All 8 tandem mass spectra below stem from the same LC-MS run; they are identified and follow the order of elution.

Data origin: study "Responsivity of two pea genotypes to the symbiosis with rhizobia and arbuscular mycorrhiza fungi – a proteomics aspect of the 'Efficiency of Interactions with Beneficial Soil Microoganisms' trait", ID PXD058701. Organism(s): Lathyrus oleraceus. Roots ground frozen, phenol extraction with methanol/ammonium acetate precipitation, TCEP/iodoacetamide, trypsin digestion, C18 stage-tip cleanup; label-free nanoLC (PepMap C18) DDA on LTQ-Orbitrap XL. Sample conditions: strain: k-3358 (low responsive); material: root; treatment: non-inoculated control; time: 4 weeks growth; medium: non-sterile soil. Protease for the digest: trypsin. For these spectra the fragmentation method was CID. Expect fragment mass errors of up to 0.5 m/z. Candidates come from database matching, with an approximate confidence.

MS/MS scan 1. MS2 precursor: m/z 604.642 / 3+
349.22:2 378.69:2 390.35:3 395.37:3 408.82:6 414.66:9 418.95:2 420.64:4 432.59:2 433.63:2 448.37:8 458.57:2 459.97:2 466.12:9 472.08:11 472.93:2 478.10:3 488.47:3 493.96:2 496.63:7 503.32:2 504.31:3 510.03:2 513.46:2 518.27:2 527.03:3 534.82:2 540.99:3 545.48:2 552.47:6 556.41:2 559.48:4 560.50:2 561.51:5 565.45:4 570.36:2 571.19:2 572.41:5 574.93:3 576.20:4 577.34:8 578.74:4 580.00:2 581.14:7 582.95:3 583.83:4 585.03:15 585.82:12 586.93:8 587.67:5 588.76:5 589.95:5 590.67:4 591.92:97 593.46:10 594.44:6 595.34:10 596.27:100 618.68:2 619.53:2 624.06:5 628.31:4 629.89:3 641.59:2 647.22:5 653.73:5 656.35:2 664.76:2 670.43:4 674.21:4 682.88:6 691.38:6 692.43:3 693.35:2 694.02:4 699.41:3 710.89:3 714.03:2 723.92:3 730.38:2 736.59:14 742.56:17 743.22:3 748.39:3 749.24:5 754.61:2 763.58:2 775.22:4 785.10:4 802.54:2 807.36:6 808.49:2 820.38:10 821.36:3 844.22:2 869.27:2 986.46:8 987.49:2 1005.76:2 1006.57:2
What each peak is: 349.22 (y3 +SSR) | 448.37 (y4 +V) | 577.34 (y5 +E) | 691.38 (y6 +N) | 820.38 (y7 +E) | 670.43 (b6) | 807.36 (b7 +H) | 692.43 (y6 13C) | 808.49 (b7 13C) | 821.36 (y7 13C)
Candidates, best first:
  SRLQGQHGKENEVSSR: 90%
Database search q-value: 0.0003; Observed mass: 1810.904 Da

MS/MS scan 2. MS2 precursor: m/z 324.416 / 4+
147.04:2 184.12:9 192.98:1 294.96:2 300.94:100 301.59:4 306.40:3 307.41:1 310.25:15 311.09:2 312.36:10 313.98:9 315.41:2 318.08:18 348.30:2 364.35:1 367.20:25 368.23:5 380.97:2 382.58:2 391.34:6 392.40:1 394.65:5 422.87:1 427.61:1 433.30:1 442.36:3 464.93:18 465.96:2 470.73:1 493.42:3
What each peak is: 310.25 (y2 +YK) | 367.20 (y3 +G) | 184.12 (y3++) | 391.34 (b7++) | 464.93 (b8++ +F) | 493.42 (b9++ +G) | 368.23 (y3 13C)
Candidates, best first:
  IEKHESGFGYK: 99%
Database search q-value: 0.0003; Observed mass: 1293.635 Da

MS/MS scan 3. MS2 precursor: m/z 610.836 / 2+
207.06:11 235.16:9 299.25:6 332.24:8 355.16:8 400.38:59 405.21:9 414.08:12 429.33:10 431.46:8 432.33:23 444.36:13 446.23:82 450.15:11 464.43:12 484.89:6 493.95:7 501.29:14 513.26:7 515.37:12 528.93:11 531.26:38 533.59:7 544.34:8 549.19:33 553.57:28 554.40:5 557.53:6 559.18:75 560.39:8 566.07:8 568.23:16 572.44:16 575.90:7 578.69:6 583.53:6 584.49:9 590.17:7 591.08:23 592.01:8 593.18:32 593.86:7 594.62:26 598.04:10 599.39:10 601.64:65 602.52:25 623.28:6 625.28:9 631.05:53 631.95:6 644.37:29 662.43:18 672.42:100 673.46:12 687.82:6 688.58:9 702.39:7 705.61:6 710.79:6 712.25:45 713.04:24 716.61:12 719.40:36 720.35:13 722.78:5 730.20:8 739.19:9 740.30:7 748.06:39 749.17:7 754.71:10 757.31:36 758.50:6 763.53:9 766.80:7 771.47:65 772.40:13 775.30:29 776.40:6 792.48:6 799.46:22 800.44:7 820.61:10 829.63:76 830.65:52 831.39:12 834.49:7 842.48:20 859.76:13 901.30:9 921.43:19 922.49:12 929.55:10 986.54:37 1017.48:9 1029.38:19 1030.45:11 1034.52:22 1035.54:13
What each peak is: 332.24 (y3 +QGK) | 446.23 (y4 +N) | 559.18 (y5 +L) | 672.42 (y6 +I) | 771.47 (y7 +V) | 842.48 (y8 +A) | 929.55 (y9 +S) | 986.54 (y10 +G) | 493.95 (y10++) | 235.16 (b2 +SF) | 450.15 (b5 +GSA) | 549.19 (b6 +V) | 662.43 (b7 +I) | 1017.48 (b10 +LNQ) | 531.26 (b6-H2O) | 644.37 (b7-H2O) | 207.06 (a2) | 601.64 (p-H2O++) | 673.46 (y6 13C) | 772.40 (y7 13C)
Candidates, best first:
  SFGSAVILNQGK: 99%
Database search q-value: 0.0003; Observed mass: 1219.657 Da

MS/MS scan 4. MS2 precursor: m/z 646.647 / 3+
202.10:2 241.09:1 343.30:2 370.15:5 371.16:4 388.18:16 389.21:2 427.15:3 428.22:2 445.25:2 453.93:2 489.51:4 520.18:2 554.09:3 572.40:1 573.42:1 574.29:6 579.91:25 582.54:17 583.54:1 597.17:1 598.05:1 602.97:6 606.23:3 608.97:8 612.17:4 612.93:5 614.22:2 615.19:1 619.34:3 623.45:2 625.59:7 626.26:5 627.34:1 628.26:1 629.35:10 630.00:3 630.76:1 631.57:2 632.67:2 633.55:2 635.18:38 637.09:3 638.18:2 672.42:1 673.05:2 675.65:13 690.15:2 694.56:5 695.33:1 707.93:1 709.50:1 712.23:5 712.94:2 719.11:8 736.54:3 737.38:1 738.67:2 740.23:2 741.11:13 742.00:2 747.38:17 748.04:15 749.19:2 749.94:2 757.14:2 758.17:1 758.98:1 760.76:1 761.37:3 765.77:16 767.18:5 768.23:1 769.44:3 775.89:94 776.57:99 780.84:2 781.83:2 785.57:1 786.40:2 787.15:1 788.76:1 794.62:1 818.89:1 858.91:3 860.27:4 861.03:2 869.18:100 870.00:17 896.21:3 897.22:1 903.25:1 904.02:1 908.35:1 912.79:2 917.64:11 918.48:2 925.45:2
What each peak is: 489.51 (y8++) | 554.09 (y9++ +E) | 582.54 (y10++ +G) | 675.65 (y11++ +W) | 719.11 (y12++ +S) | 775.89 (y14++ +GG) | 869.18 (y15++ +W) | 579.91 (y15+++) | 608.97 (y16+++ +S) | 388.18 (b3 +NSW) | 761.37 (b14++) | 370.15 (b3-H2O) | 427.15 (b4-H2O) | 747.38 (y13++ or a7) | 389.21 (b3 13C)
Candidates, best first:
  NSWGGSWGEAGYIRLER: 99%
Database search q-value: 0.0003; Observed mass: 1936.919 Da

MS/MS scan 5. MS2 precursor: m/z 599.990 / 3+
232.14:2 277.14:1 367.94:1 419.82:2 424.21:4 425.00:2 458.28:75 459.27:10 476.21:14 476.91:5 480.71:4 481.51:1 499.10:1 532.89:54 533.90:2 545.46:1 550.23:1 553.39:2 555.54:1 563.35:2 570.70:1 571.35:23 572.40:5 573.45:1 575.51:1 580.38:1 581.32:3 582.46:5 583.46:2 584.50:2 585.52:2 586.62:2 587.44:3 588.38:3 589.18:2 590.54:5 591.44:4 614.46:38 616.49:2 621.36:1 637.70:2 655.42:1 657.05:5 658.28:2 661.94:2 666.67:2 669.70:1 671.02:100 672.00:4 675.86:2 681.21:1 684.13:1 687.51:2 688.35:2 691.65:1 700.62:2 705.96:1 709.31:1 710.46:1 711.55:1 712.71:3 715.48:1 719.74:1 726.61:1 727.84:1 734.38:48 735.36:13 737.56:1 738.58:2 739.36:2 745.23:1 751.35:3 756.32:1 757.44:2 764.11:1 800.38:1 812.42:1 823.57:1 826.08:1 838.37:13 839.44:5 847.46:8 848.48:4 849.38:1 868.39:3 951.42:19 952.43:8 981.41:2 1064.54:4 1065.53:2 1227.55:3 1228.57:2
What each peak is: 458.28 (y4) | 571.35 (y5 +I) | 734.38 (y6 +Y) | 847.46 (y7 +I) | 424.21 (y7++) | 480.71 (y8++ +I) | 757.44 (y13++) | 838.37 (b7) | 951.42 (b8 +I) | 476.21 (b8++) | 1064.54 (b9 +I) | 532.89 (b9++) | 1227.55 (b10 +Y) | 614.46 (b10++) | 671.02 (b11++ +I) | 459.27 (y4 13C) | 572.40 (y5 13C) | 735.36 (y6 13C) | 839.44 (b7 13C) | 848.48 (y7 13C) | 952.43 (b8 13C) | 1065.53 (b9 13C) | 1228.57 (b10 13C)
Candidates, best first:
  HFVPDLEIIYIPEGR: 99%
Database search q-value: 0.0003; Observed mass: 1796.948 Da

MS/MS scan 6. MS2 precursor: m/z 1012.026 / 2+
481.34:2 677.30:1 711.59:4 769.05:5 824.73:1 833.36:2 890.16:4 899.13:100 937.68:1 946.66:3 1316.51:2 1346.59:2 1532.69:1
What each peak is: 677.30 (y5) | 1316.51 (y11) | 899.13 (y16++) | 1346.59 (b13) | 1532.69 (b14 +W)
Candidates, best first:
  LIPGPTKPSLNDLWDDEI: 90%
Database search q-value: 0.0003; Observed mass: 2022.037 Da

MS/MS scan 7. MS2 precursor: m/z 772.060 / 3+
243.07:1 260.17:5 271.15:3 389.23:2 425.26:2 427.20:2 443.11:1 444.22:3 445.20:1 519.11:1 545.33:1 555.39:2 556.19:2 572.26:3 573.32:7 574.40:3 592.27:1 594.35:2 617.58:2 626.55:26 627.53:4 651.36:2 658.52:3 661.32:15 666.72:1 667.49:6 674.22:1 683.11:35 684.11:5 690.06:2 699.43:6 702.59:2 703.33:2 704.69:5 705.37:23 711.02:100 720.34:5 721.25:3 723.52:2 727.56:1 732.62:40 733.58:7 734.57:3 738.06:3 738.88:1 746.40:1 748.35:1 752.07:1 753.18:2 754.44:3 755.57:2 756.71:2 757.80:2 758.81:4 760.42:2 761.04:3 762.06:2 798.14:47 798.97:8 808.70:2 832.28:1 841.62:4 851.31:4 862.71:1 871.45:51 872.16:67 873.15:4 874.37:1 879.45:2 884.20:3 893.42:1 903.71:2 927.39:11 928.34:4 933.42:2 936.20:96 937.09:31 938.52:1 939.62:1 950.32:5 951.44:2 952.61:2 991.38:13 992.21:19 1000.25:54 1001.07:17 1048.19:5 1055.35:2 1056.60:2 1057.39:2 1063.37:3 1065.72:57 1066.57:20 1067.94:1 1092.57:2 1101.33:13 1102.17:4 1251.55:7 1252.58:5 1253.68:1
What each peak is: 927.39 (y8) | 1055.35 (y10 +GA) | 1251.55 (y12 +PV) | 626.55 (y12++) | 683.11 (y13++ +L) | 732.62 (y14++ +V) | 798.14 (y15++ +M) | 871.45 (y16++ +F) | 936.20 (y17++ +E) | 1000.25 (y18++ +Q) | 1065.72 (y19++ +M) | 711.02 (y19+++) | 1101.33 (y20++ +A) | 444.22 (b4) | 573.32 (b5 +E) | 720.34 (b6 +F) | 851.31 (b7 +M) | 950.32 (b8 +V) | 1063.37 (b9 +L) | 738.06 (b14++) | 260.17 (y2-H2O) | 427.20 (b4-NH3) | 556.19 (b5-NH3) | 661.32 (y18-H2O+++ or y18-NH3+++) | 991.38 (y18-H2O++ or y18-NH3++) | 574.40 (b5 13C) | 928.34 (y8 13C) | 951.44 (b8 13C) | 1252.58 (y12 13C)
Candidates, best first:
  LAMQEFMVLPVGASSFKEAMK: 99%
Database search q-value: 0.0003; Observed mass: 2313.158 Da

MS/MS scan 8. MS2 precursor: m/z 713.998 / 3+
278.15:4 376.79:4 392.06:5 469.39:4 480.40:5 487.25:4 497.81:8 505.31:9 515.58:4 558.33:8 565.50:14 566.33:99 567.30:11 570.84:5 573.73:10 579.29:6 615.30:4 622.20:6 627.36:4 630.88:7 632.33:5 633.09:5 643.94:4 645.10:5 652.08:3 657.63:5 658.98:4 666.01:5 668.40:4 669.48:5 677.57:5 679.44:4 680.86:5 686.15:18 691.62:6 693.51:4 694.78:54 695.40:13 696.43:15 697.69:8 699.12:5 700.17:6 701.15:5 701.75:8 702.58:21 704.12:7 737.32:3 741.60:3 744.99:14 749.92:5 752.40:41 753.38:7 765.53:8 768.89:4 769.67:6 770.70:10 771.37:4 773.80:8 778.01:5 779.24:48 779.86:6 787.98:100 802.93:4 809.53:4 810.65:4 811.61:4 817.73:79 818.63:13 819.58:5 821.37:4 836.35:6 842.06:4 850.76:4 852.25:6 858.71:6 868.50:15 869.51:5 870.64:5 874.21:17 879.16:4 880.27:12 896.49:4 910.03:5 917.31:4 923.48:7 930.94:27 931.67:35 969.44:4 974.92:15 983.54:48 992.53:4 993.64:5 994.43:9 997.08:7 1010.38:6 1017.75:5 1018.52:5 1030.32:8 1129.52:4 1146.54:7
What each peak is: 469.39 (y3 +FFR) | 566.33 (y4 +P) | 752.40 (y5 +W) | 880.27 (y6 +Q) | 994.43 (y7 +N) | 497.81 (y7++) | 702.58 (y10++ +DMY) | 737.32 (b6) | 1146.54 (b9 +DMY) | 573.73 (b9++) | 694.78 (b11++ +NQ) | 787.98 (b12++ +W) | 779.24 (b12-H2O++ or b12-NH3++) | 974.92 (b15-NH3++ or b15-H2O++) | 983.54 (b8 or b15++) | 567.30 (y4 13C) | 753.38 (y5 13C)
Candidates, best first:
  NLHMLQDMYNQWPFFR: 90%
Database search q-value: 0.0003; Observed mass: 2138.972 Da